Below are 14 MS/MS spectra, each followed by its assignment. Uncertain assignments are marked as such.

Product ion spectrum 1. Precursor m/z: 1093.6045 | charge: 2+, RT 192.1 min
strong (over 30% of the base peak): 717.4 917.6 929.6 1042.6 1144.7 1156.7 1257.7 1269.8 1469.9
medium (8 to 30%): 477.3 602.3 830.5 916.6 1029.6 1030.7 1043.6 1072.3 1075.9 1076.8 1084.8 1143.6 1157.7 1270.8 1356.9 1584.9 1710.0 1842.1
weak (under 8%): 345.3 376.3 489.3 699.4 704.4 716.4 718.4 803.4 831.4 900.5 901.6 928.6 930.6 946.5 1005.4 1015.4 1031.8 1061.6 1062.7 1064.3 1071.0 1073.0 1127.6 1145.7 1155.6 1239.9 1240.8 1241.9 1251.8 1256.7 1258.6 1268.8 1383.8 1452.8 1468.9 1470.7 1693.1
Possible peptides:
1. [TMT6plex]-DGSIDLVINLPNNN[Deamidated]TK[TMT6plex]: fairly high, 85%
2. [TMT6plex]-DGSIDLVINLPNN[Deamidated]NTK[TMT6plex]: very low, 10%
3. [TMT6plex]-DGSIDLVINLPN[Deamidated]NNTK[TMT6plex]: very low, 5%
Localization is not certain.
Modified residues: a TMT 6/10/11-plex tag on the N-terminus, deamidation on N14 and a TMT 6/10/11-plex tag on K16; Chemical formula: C89[13C]8H162N22[15N]2O32; Intensity explained: 81%; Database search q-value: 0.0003; Protein match: Carbamoyl-phosphate synthase [ammonia], mitochondrial (Cps1, P07756); Protein positions: 1429-1444; Residues whose order the peaks leave open: G2-S3, P11-N14
Fragment assignments for the leading candidate: b1 at 345.3 | y1 at 376.3 | y2 at 477.3 | b3 at 489.3 | b4 at 602.3 | b5-18 at 699.4 | b5 at 717.4 | b5 13C at 718.4 | y5-17 at 803.4 | b6 at 830.5 | b6 13C at 831.4 | y6-17 at 900.5 | y6 at 917.6 | b7 at 929.6 | b7 13C at 930.6 | y7 at 1030.7 | y7 13C at 1031.8 | b8 at 1042.6 | b8 13C at 1043.6 | precursor-18^2 at 1084.8 | y8-17 at 1127.6 | y8 at 1144.7 | y8 13C at 1145.7 | b9 at 1156.7 | b9 13C at 1157.7 | y9-18 at 1239.9 | y9-17 at 1240.8 | a10 at 1241.9 | b10-18 at 1251.8 | y9 at 1257.7 | y9 13C at 1258.6 | b10 at 1269.8 | b10 13C at 1270.8 | y10 at 1356.9 | y11 at 1469.9 | y11 13C at 1470.7 | y12 at 1584.9 | b14 at 1710.0 | y15 at 1842.1

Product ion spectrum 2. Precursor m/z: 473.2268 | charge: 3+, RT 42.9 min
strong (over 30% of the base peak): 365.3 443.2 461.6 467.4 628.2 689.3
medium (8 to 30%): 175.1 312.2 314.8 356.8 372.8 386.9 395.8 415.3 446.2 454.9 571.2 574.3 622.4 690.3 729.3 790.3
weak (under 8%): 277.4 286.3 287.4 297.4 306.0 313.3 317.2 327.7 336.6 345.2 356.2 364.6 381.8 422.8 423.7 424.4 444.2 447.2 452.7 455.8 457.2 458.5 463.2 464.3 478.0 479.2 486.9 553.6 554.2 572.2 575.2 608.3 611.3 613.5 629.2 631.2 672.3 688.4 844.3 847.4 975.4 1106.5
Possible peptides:
1. [TMT6plex]-SEQDTGQMHR: high, 99%
Modified residues: a TMT 6/10/11-plex tag on the N-terminus; Chemical formula: C53[13C]4H93N18[15N]O21S; Intensity explained: 78%; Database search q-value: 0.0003; Protein match: Pyruvate carboxylase, mitochondrial (Pc, P52873); Protein positions: 68-77; Residues whose order the peaks leave open: none
Fragment assignments: y1 at 175.1 | y4^2 at 286.3 | y2 at 312.2 | y5^2 at 314.8 | b1 at 317.2 | y6^2 at 365.3 | b5-18^2 at 386.9 | b5^2 at 395.8 | b6-18^2 at 415.3 | y7^2 at 422.8 | b6^2 at 424.4 | y3 at 443.2 | y3 13C at 444.2 | b2 at 446.2 | b2 13C at 447.2 | precursor-18^3 at 467.4 | b7-18^2 at 479.2 | y8^2 at 486.9 | y4 at 571.2 | y4 13C at 572.2 | b3 at 574.3 | b3 13C at 575.2 | y5-17 at 611.3 | b9^2 at 622.4 | y5 at 628.2 | y5 13C at 629.2 | b4-17 at 672.3 | b4 at 689.3 | b4 13C at 690.3 | y6 at 729.3 | b5 at 790.3 | y7 at 844.3 | b6 at 847.4 | b7 at 975.4 | b8 at 1106.5

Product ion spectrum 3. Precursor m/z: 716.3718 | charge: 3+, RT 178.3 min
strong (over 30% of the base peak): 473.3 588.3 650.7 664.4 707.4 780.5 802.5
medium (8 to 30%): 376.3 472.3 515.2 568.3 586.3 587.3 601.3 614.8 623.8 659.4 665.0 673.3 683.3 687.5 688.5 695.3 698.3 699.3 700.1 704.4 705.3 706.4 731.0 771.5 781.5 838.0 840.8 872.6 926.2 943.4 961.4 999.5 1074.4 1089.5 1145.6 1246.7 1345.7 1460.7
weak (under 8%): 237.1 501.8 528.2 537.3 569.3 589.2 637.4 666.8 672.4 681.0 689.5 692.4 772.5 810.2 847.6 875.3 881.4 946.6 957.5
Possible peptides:
1. NTGIEAPDYLATVDVDPK[TMT6plex]: high, 99%
Modified residues: a TMT 6/10/11-plex tag on K18; Chemical formula: C92[13C]4H152N21[15N]O33; Intensity explained: 62%; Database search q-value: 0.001; Protein match: Methanethiol oxidase (Selenbp1, Q8VIF7); Protein positions: 35-52; Residues whose order the peaks leave open: N1-I4, D8-Y9
Fragment assignments: y2^2 at 237.1 | y1 at 376.3 | b9-18^2 at 472.3 | y2 at 473.3 | y7^2 at 501.8 | b5 at 515.2 | y8^2 at 537.3 | b6-18 at 568.3 | b6 at 586.3 | b6 13C at 587.3 | y3 at 588.3 | y3 13C at 589.2 | b12-18^2 at 614.8 | b12^2 at 623.8 | b13-18^2 at 664.4 | b13^2 at 673.3 | b7 at 683.3 | y4 at 687.5 | b14^2 at 731.0 | b15-18^2 at 771.5 | b15^2 at 780.5 | y5 at 802.5 | b16^2 at 838.0 | y14-18^2 at 872.6 | y14^2 at 881.4 | b9-18 at 943.4 | y16-18^2 at 957.5 | b9 at 961.4 | b11 at 1145.6 | b12 at 1246.7 | b13 at 1345.7 | b14 at 1460.7

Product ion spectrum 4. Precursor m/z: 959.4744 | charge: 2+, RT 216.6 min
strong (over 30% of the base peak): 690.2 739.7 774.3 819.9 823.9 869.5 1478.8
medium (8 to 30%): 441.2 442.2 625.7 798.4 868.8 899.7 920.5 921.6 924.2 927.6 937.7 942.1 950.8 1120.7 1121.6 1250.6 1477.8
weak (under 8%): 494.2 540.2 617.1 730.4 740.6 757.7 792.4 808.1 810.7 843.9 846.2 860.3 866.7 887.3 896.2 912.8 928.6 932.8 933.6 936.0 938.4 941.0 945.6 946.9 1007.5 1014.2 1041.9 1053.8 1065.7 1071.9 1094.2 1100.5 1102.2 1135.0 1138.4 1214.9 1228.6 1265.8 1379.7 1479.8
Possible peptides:
1. [TMT6plex]-TYQGLQSLEEVC[Carbamidomethyl]VY: fairly high, 90%
Modified residues: a TMT 6/10/11-plex tag on the N-terminus and carbamidomethylation on C12; Chemical formula: C82[13C]4H133N18[15N]O28S; Intensity explained: 11%; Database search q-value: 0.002; Protein match: Cysteine and histidine-rich domain-containing protein 1 (Chordc1, D4A4T9); Protein positions: 165-178; Residues whose order the peaks leave open: T1-Y2, Q3-L5, C12-Y14
Fragment assignments: y3 at 441.2 | b2 at 494.2 | y4 at 540.2 | b5 at 792.4 | y6 at 798.4 | b6 at 920.5 | b7 at 1007.5 | b8 at 1120.7 | b11 at 1477.8

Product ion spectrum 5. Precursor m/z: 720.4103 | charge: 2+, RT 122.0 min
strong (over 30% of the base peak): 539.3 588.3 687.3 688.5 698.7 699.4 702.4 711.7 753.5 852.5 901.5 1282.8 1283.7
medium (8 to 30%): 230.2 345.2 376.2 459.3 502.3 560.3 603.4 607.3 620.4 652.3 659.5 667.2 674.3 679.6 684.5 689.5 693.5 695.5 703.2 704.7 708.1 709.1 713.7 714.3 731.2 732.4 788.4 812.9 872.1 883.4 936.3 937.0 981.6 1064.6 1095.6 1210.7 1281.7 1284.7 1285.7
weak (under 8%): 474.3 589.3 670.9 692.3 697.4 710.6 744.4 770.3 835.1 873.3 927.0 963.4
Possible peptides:
1. [TMT6plex]-N[Deamidated]NEVTLYK[TMT6plex]: high, 98%
Modified residues: a TMT 6/10/11-plex tag on the N-terminus, deamidation on N1 and a TMT 6/10/11-plex tag on K8; Chemical formula: C59[13C]8H108N12[15N]2O20; Intensity explained: 44%; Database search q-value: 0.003; Residues whose order the peaks leave open: none
Fragment assignments: b1 at 345.2 | y1 at 376.2 | b2 at 459.3 | y2 at 539.3 | a3 at 560.3 | b3 at 588.3 | b3 13C at 589.3 | y3 at 652.3 | b4 at 687.3 | precursor-18^2 at 711.7 | y4 at 753.5 | b5-18 at 770.3 | b5 at 788.4 | y5 at 852.5 | b6-18 at 883.4 | b6 at 901.5 | y6-18 at 963.4 | y6 at 981.6 | b7 at 1064.6 | y7 at 1095.6

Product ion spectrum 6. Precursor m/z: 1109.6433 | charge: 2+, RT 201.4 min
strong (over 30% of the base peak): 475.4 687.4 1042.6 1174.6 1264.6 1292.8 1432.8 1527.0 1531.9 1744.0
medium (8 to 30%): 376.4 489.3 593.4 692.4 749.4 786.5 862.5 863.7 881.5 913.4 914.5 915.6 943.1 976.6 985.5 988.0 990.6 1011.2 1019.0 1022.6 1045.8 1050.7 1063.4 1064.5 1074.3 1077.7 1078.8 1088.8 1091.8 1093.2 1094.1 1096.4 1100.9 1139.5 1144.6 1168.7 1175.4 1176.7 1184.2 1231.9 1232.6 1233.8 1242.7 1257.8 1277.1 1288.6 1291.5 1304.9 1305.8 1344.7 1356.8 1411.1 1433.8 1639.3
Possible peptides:
1. [TMT6plex]-YSIVGLNSLGAQVPDVK[TMT6plex]: high, 99%
Modified residues: a TMT 6/10/11-plex tag on the N-terminus and a TMT 6/10/11-plex tag on K17; Chemical formula: C95[13C]8H170N22[15N]2O29; Intensity explained: 50%; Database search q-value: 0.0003; Protein match: Dolichyl-diphosphooligosaccharide--protein glycosyltransferase subunit 2 (Rpn2, P25235); Protein positions: 53-69; Residues whose order the peaks leave open: Y1-I3, S8-L9, P14-D15
Fragment assignments: y1 at 376.4 | y2 at 475.4 | b3 at 593.4 | y4 at 687.4 | b4 at 692.4 | b5 at 749.4 | y5 at 786.5 | b6 at 862.5 | y6 at 914.5 | y6 13C at 915.6 | b7 at 976.6 | y7 at 985.5 | y8 at 1042.6 | precursor-18^2 at 1100.9 | b9 at 1176.7 | y10 at 1242.7 | b11 at 1304.9 | b11 13C at 1305.8 | y11 at 1356.8 | b12 at 1432.8 | b12 13C at 1433.8 | y13 at 1527.0 | b13 at 1531.9 | b15 at 1744.0

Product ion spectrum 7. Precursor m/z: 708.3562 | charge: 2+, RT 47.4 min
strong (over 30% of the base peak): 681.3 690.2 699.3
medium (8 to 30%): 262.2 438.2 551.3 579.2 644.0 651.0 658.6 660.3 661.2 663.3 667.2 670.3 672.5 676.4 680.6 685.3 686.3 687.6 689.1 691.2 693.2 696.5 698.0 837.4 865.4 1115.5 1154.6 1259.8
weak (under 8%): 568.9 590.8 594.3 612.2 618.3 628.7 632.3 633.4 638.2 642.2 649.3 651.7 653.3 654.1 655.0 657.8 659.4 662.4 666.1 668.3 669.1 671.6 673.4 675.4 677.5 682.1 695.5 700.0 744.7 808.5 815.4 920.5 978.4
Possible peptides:
1. [TMT6plex]-AHIGNDTSESR: high, 99%
Modified residues: a TMT 6/10/11-plex tag on the N-terminus; Chemical formula: C54[13C]4H95N18[15N]O22; Intensity explained: 25%; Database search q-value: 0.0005; Protein match: Protein-glutamine gamma-glutamyltransferase 2 (Tgm2, Q9WVJ6); Protein positions: 493-503; Residues whose order the peaks leave open: G4-D6, T7-E9, S10-R11
Fragment assignments: y2 at 262.2 | b2 at 438.2 | b3 at 551.3 | y5 at 579.2 | precursor-18^2 at 699.3 | b6 at 837.4 | y8 at 865.4 | b7-18 at 920.5 | y9 at 978.4 | y10 at 1115.5 | b9 at 1154.6

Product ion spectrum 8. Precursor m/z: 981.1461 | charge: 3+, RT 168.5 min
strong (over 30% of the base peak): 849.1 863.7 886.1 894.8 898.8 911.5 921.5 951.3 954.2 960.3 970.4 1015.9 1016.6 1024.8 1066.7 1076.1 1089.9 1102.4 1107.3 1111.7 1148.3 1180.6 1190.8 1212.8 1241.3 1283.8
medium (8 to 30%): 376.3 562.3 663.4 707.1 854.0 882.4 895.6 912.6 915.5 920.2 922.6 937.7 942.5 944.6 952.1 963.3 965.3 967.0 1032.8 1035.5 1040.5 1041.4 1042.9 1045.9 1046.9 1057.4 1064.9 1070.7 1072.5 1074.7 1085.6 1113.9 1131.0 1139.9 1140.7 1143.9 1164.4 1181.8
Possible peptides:
1. [TMT6plex]-VIHN[Deamidated]EFTLGEEC[Carbamidomethyl]ELETM[Oxidation]TGEK[TMT6plex]: medium, 80%
2. other: very low, 20%
Fragment assignments: y1 at 376.3 | y3 at 562.3 | y4 at 663.4 | b13^2 at 894.8 | y6 at 911.5 | y6 13C at 912.6 | b14-18^2 or a6 at 942.5 | b14^2 at 951.3 | b6 at 970.4 | b15^2 at 1015.9 | y7 at 1040.5 | b16-18^2 at 1057.4 | b16^2 at 1066.7 | b17-18^2 at 1131.0 | b17^2 at 1139.9 | b18^2 at 1190.8 | b20^2 at 1283.8

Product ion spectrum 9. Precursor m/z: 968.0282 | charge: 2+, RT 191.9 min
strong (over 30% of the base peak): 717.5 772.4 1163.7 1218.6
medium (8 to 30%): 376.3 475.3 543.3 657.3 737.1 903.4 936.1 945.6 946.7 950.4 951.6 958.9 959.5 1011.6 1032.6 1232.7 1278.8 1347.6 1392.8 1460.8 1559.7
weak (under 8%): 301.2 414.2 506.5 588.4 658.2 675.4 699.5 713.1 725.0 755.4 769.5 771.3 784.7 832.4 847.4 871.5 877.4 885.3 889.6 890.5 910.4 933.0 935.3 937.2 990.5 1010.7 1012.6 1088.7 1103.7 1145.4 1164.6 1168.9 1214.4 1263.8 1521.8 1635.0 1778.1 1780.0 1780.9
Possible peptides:
1. [TMT6plex]-ALENN[Deamidated]MSLDEIVK[TMT6plex]: high, 98%
Modified residues: a TMT 6/10/11-plex tag on the N-terminus, deamidation on N5 and a TMT 6/10/11-plex tag on K13; Chemical formula: C78[13C]8H145N17[15N]2O28S; Intensity explained: 68%; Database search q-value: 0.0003; Protein match: Carbamoyl-phosphate synthase [ammonia], mitochondrial (Cps1, P07756); Protein positions: 857-869; Residues whose order the peaks leave open: none
Fragment assignments: b1 at 301.2 | y1 at 376.3 | b2 at 414.2 | y2 at 475.3 | b3 at 543.3 | y3 at 588.4 | b4 at 657.3 | b4 13C at 658.2 | y4-18 at 699.5 | y4 at 717.5 | b5-17 at 755.4 | b5 at 772.4 | y5 at 832.4 | b6 at 903.4 | y6 at 945.6 | y6 13C at 946.7 | precursor-18^2 at 958.9 | b7 at 990.5 | y7 at 1032.6 | b8 at 1103.7 | y8 at 1163.7 | y8 13C at 1164.6 | b9 at 1218.6 | y9 at 1278.8 | b10 at 1347.6 | y10 at 1392.8 | b11 at 1460.8 | y11 at 1521.8 | b12 at 1559.7 | y12 at 1635.0

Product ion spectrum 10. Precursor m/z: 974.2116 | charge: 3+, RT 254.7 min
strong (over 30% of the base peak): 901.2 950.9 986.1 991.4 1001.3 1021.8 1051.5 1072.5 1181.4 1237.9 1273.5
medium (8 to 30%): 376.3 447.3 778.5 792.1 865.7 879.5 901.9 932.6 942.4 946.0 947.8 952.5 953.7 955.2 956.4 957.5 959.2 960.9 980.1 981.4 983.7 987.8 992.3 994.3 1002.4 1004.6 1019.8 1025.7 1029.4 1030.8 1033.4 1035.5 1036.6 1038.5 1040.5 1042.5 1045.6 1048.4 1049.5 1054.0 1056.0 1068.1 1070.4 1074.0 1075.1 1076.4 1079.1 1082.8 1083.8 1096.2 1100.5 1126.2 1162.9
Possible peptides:
1. [TMT6plex]-AQFVPLPVSVSVEFAVAATDCIAK[TMT6plex]: fairly high, 90%
Modified residues: a TMT 6/10/11-plex tag on the N-terminus and a TMT 6/10/11-plex tag on K24; Chemical formula: C129[13C]8H220N28[15N]2O37S; Intensity explained: 41%; Protein match: Alpha-2-HS-glycoprotein (AHSG, P12763); Protein positions: 188-211; Residues whose order the peaks leave open: A1-E13, D20-C21
Fragment assignments: y1 at 376.3 | y2 at 447.3 | y5 at 778.5 | b13^2 at 792.1 | b14^2 at 865.7 | y6 at 879.5 | b15^2 at 901.2 | y7-18 at 932.6 | b16^2 at 950.9 | b17^2 at 986.1 | y8-17 at 1004.6 | b18^2 at 1021.8 | b19^2 at 1072.5 | b21^2 at 1181.4 | b22^2 at 1237.9 | b23^2 at 1273.5

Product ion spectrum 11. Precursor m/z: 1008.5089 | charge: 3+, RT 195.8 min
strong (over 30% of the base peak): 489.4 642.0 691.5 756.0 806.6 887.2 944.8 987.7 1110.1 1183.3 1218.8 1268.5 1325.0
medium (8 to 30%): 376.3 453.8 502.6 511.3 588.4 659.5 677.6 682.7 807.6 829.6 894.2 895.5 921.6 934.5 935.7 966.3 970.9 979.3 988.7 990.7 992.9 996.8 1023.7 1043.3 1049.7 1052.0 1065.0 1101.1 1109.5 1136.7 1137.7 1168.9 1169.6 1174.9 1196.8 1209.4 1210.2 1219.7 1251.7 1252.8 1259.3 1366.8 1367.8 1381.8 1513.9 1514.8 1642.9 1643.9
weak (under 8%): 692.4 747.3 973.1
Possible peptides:
1. [TMT6plex]-SIVNN[Ammonia-loss]GHSFNVEFDDSQDFAVLK[TMT6plex]: very low, 35%
2. [TMT6plex]-SIVN[Ammonia-loss]NGHSFNVEFDDSQDFAVLK[TMT6plex]: very low, 35%
3. other: very low, 30%
Localization is not certain.
Fragment assignments for the leading candidate: y1 at 376.3 | y2 at 489.4 | b8^2 at 511.3 | y3 at 588.4 | b10^2 at 642.0 | y4 at 659.5 | b11^2 at 691.5 | b12^2 at 756.0 | y5 at 806.6 | y5 13C at 807.6 | b13^2 at 829.6 | b14^2 at 887.2 | y6 at 921.6 | b7 at 934.5 | b15^2 at 944.8 | b17-18^2 at 1043.3 | y7 at 1049.7 | b17^2 at 1052.0 | b18^2 at 1109.5 | y8 at 1136.7 | y8 13C at 1137.7 | b19^2 at 1183.3 | b20^2 at 1218.8 | y9 at 1251.7 | y9 13C at 1252.8 | b21-18^2 at 1259.3 | b21^2 at 1268.5 | b22^2 at 1325.0 | y10 at 1366.8 | y10 13C at 1367.8 | b11 at 1381.8 | y11 at 1513.9 | y11 13C at 1514.8 | y12 at 1642.9 | y12 13C at 1643.9

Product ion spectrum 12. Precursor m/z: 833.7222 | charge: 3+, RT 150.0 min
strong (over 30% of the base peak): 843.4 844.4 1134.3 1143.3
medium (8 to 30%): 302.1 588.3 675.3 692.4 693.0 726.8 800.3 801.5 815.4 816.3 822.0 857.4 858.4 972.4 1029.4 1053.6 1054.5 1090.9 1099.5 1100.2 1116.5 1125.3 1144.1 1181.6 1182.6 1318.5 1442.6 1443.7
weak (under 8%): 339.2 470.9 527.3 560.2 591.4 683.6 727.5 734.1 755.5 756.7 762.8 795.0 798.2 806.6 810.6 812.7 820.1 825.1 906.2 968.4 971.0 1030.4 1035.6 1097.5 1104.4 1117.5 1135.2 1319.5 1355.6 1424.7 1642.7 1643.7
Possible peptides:
1. [TMT6plex]-ETQSPAPLQN[Deamidated]SSGDPAEEESPV: fairly high, 90%
2. [TMT6plex]-ETQSPAPLQ[Deamidated]NSSGDPAEEESPV: very low, 5%
Localization is not certain.
Modified residues: a TMT 6/10/11-plex tag on the N-terminus and deamidation on N10; Chemical formula: C101[13C]4H164N25[15N]O44; Intensity explained: 69%; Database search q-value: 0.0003; Protein match: Monocarboxylate transporter 1 (Slc16a1, P53987); Protein positions: 473-494; Residues whose order the peaks leave open: E1-Q3, P5-A6, P7-L8, N10-S11, P15-A16, P21-V22
Fragment assignments for the leading candidate: y3 at 302.1 | b8^2 at 527.3 | y5 at 560.2 | b3 at 588.3 | b4 at 675.3 | b11-18^2 at 683.6 | b11^2 at 692.4 | b12-18^2 at 726.8 | a6 at 815.4 | b14^2 at 822.0 | b6 at 843.4 | b6 13C at 844.4 | y8 at 857.4 | y8 13C at 858.4 | b16^2 at 906.2 | y9 at 972.4 | y10 at 1029.4 | y10 13C at 1030.4 | b8-18 at 1035.6 | b8 at 1053.6 | b8 13C at 1054.5 | b19^2 at 1099.5 | y11 at 1116.5 | y11 13C at 1117.5 | b20-18^2 at 1134.3 | b20^2 at 1143.3 | b9 at 1181.6 | b9 13C at 1182.6 | y13 at 1318.5 | y13 13C at 1319.5 | b14 at 1642.7 | b14 13C at 1643.7

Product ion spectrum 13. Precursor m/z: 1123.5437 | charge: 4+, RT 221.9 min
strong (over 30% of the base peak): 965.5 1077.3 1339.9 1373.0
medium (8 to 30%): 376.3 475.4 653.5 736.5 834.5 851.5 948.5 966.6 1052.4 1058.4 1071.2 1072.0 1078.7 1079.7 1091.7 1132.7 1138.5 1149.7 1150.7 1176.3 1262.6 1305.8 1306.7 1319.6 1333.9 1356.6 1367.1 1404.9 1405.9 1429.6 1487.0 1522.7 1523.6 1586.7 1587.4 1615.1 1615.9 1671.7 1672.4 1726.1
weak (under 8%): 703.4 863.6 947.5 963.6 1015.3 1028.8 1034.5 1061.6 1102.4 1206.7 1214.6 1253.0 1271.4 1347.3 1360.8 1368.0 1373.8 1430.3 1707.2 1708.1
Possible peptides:
1. [TMT6plex]-GILGYTEDQVVSC[Carbamidomethyl]DFNSN[Ammonia-loss]SHSSTFDAGAGIALNDNFVK[TMT6plex]: low, 40%
2. [TMT6plex]-GILGYTEDQVVSC[Carbamidomethyl]DFN[Ammonia-loss]SNSHSSTFDAGAGIALNDNFVK[TMT6plex]: very low, 30%
3. other: very low, 30%
Localization is not certain.
Fragment assignments for the leading candidate: y1 at 376.3 | y2 at 475.4 | b10^2 at 653.5 | y4 at 736.5 | b6 at 834.5 | y5 at 851.5 | y6-17 at 948.5 | b7 at 963.6 | y6 at 965.5 | y6 13C at 966.6 | y18^2 at 1028.8 | y7 or b8 at 1078.7 | y8 at 1149.7 | y8 13C at 1150.7 | b9 at 1206.7 | b10 or b22^2 at 1305.8 | b23-18^2 at 1347.3 | b23^2 at 1356.6 | b11 at 1404.9 | b11 13C at 1405.9 | b24^2 at 1429.6 | b25^2 at 1487.0 | b26^2 at 1522.7 | b28^2 at 1586.7 | b30^2 at 1671.7

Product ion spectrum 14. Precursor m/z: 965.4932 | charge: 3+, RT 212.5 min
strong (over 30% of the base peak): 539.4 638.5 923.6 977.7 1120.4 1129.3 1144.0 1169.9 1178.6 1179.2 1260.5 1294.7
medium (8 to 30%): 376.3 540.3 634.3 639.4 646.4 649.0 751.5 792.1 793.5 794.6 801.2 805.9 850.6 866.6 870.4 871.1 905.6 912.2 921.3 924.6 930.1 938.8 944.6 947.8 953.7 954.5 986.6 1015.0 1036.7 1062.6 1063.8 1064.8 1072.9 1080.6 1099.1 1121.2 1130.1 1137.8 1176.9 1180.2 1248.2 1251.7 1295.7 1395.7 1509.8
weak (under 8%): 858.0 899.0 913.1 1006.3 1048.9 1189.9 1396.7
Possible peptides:
1. [TMT6plex]-SVTEFN[Deamidated]GDTITNTM[Oxidation]TLGDIVYK[TMT6plex]: medium, 75%
2. [TMT6plex]-SVTEFNGDTITN[Deamidated]TM[Oxidation]TLGDIVYK[TMT6plex]: very low, 5%
3. other: very low, 20%
Localization is not certain.
Protein match: Fatty acid-binding protein, liver (Fabp1, P02692); Protein positions: 100-121
Fragment assignments for the leading candidate: y1 at 376.3 | y2 at 539.4 | y2 13C at 540.3 | y3 at 638.5 | y3 13C at 639.4 | b4 at 646.4 | y4 at 751.5 | y12-18^2 at 792.1 | b5 at 793.5 | b5 13C at 794.6 | y12^2 at 801.2 | b13^2 at 805.9 | y5 at 866.6 | y14-18^2 at 899.0 | y6-18 at 905.6 | y6 at 923.6 | y6 13C at 924.6 | b15^2 at 930.1 | b16-18^2 at 977.7 | b16^2 at 986.6 | b17^2 at 1015.0 | y7 at 1036.7 | b8-18 at 1062.6 | b8 at 1080.6 | b19-18^2 at 1120.4 | b19^2 at 1129.3 | y8 at 1137.8 | b20-18^2 at 1169.9 | b20^2 at 1178.6 | y19^2 at 1189.9 | b21^2 at 1260.5 | b10 at 1294.7 | b10 13C at 1295.7 | b11 at 1395.7 | b11 13C at 1396.7 | b12 at 1509.8

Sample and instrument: The sample under study is from Rattus norvegicus. Sample details: strain: Han Wistar (RjHan:WI); time: 12 weeks on diet; diet: CDAA and CSAA animals mixed in one TMT plex. The protease used was trypsin. The peptide ions were fragmented by CID; the mass spectrometer was Orbitrap Fusion Lumos. Fragment tolerance: 0.5 m/z.